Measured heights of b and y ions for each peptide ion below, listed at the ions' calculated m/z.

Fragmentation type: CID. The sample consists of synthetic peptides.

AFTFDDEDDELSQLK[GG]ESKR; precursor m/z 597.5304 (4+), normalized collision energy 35
219.113 (40) (b2);
320.160 (20) (b3);
363.872 (10) (y8^3);
381.217 (20) (y5^2);
390.246 (10) (y3);
401.567 (30) (y9^3);
437.759 (40) (y6^2);
444.581 (20) (y10^3);
467.229 (10) (b4);
482.923 (70) (y11^3);
501.788 (70) (y7^2);
519.289 (80) (y4);
521.265 (80) (y12^3);
545.304 (400) (y8^2);
564.280 (20) (y13^3);
582.256 (50) (b5);
601.846 (110) (y9^2);
602.622 (20) (y14^3);
640.964 (80) (y15^3);
666.367 (130) (y10^2);
689.987 (170) (y16^3);
697.283 (10) (b6);
723.670 (20) (y17^3);
723.881 (1000) (y11^2);
738.334 (10) (b18^3);
761.426 (30) (y5);
772.692 (50) (y18^3);
781.394 (100) (y12^2);
845.916 (20) (y13^2);
874.510 (20) (y6);
903.429 (10) (y14^2);
960.943 (50) (y15^2);
1185.422 (10) (b10)

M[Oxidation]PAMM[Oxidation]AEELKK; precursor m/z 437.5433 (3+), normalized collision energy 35
147.113 (59) (y1);
245.095 (59) (b2);
259.171 (29) (y4^2);
323.692 (59) (y5^2);
359.211 (559) (y6^2);
388.292 (88) (y3);
432.728 (29) (y7^2);
447.173 (59) (b4);
498.249 (206) (y8^2);
517.334 (147) (y4);
533.767 (441) (y9^2);
582.294 (1000) (y10^2);
594.208 (59) (b5);
646.377 (59) (y5);
665.246 (88) (b6);
717.414 (29) (y6)

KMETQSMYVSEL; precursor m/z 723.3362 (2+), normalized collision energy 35
260.143 (10) (b2);
261.145 (40) (y2);
348.177 (260) (y3);
389.185 (40) (b3);
447.245 (120) (y4);
490.233 (50) (b4);
500.217 (40) (b8^2);
549.752 (160) (b9^2);
593.268 (100) (b10^2);
610.308 (290) (y5);
618.292 (160) (b5);
657.789 (400) (b11^2);
705.324 (380) (b6);
741.349 (30) (y6);
828.381 (120) (y7);
836.364 (380) (b7);
956.439 (30) (y8);
999.427 (390) (b8);
1057.487 (50) (y9);
1098.496 (1000) (b9);
1185.528 (210) (b10);
1186.530 (120) (y10);
1314.570 (50) (b11)

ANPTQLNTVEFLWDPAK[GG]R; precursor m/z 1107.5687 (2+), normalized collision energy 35
417.257 (20) (y2);
512.246 (20) (b5);
585.347 (1000) (y4);
625.330 (50) (b6);
638.328 (10) (y9^2);
700.374 (280) (y5);
739.373 (20) (b7);
840.421 (30) (b8);
886.453 (360) (y6);
915.979 (20) (y14^2);
939.489 (80) (b9);
999.537 (230) (y7);
1015.029 (200) (y16^2);
1068.532 (60) (b10);
1146.605 (240) (y8);
1215.600 (60) (b11);
1275.648 (340) (y9);
1328.684 (90) (b12);
1374.716 (110) (y10);
1475.764 (110) (y11);
1514.764 (70) (b13);
1589.807 (150) (y12);
1629.791 (110) (b14);
1702.891 (100) (y13);
1830.950 (20) (y14)

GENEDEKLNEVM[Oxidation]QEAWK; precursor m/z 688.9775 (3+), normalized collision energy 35
267.140 (20) (y4^2);
301.114 (41) (b3);
331.169 (31) (y5^2);
333.192 (204) (y2);
404.229 (143) (y3);
404.687 (133) (y6^2);
430.157 (133) (b4);
454.221 (224) (y7^2);
458.206 (20) (b8^2);
515.228 (92) (b9^2);
518.742 (20) (y8^2);
533.272 (122) (y4);
545.184 (102) (b5);
575.763 (214) (y9^2);
579.749 (255) (b10^2);
629.283 (326) (b11^2);
632.306 (184) (y10^2);
661.330 (357) (y5);
674.226 (102) (b6);
696.353 (71) (y11^2);
702.801 (61) (b12^2);
760.874 (235) (y12^2);
766.830 (173) (b13^2);
802.321 (102) (b7);
808.366 (1000) (y6);
818.388 (888) (y13^2);
831.352 (163) (b14^2);
866.870 (163) (b15^2);
882.909 (541) (y14^2);
907.434 (296) (y7);
915.405 (122) (b8);
939.931 (735) (y15^2);
959.910 (500) (b16^2);
1029.448 (51) (b9);
1036.477 (112) (y8);
1150.520 (31) (y9);
1158.491 (184) (b10);
1257.559 (31) (b11)

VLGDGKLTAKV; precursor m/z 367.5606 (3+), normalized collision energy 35
213.160 (90) (b2);
358.737 (70) (y7^2);
385.208 (20) (b4);
444.761 (1000) (y9^2);
501.303 (160) (y10^2)

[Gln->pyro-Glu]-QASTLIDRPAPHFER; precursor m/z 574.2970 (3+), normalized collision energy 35
175.119 (20) (y1);
183.076 (20) (b2);
270.108 (20) (b3);
294.648 (30) (y4^2);
304.162 (10) (y2);
343.174 (150) (y5^2);
371.156 (120) (b4);
427.219 (30) (y7^2);
434.730 (20) (b8^2);
451.230 (240) (y3);
483.256 (20) (b9^2);
484.240 (210) (b5);
505.270 (1000) (y8^2);
518.775 (20) (b10^2);
562.783 (870) (y9^2);
588.289 (60) (y4);
597.324 (60) (b6);
619.325 (990) (y10^2);
635.831 (30) (b12^2);
675.867 (410) (y11^2);
685.342 (200) (y5);
712.351 (20) (b7);
726.391 (160) (y12^2);
756.379 (30) (y6);
769.907 (90) (y13^2);
773.886 (90) (b14^2);
853.432 (70) (y7);
868.452 (60) (b8);
1036.542 (90) (b10)

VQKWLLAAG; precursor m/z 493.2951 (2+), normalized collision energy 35
147.076 (70) (y2);
218.114 (120) (y3);
228.134 (300) (b2);
331.198 (180) (y4);
356.229 (90) (b3);
379.732 (10) (y7^2);
384.742 (50) (b6^2);
420.261 (350) (b7^2);
443.761 (150) (y8^2);
444.282 (110) (y5);
455.779 (1000) (b8^2);
542.309 (90) (b4);
630.361 (130) (y6);
655.393 (380) (b5);
758.456 (960) (y7);
768.477 (410) (b6);
839.514 (460) (b7);
886.515 (60) (y8)